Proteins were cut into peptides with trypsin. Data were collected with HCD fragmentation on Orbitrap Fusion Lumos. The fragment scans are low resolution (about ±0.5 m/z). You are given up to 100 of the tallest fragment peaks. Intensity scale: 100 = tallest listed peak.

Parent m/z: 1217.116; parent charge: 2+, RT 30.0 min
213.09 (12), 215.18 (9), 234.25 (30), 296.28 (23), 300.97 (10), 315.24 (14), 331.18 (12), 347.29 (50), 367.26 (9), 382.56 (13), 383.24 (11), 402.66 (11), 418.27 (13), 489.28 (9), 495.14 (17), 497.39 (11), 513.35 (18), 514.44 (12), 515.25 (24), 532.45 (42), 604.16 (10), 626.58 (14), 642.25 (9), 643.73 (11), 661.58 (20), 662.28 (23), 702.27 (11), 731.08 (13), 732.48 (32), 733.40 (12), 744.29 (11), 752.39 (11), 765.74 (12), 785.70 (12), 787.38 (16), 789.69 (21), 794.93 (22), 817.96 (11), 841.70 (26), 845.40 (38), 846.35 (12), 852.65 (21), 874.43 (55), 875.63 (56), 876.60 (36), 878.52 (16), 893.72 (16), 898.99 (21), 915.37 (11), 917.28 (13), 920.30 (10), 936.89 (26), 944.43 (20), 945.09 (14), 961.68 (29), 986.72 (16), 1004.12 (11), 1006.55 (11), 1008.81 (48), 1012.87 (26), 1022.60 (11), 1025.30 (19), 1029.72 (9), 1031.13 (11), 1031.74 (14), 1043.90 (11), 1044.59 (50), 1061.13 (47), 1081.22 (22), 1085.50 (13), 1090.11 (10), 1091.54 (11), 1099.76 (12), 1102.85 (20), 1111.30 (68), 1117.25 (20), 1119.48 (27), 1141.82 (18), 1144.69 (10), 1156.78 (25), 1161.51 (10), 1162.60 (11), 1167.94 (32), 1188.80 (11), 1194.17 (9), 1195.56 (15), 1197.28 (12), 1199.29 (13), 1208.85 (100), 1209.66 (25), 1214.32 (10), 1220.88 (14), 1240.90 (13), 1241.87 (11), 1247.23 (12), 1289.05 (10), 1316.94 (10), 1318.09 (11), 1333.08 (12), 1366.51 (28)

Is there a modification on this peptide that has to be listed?
No, none to report.

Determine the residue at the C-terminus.
Lysine (K)

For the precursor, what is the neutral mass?
The calculation (m/z − 1.00728) × 2 returns 2432.217 Da.

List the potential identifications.
VLTAQFEQAEERADIAENALSK
Reliability: 99%

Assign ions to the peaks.
234.25 → y2
347.29 → y3
418.27 → y4
532.45 → y5
661.58 → y6
732.48 → y7
845.40 → y8
1031.74 → y10
1025.30 → y18++
1111.30 → y20++
1167.94 → y21++
213.09 → b2
513.35 → b5
1008.81 → b18++
296.28 → b3-H2O
367.26 → b4-H2O
733.40 → y7 13C
846.35 → y8 13C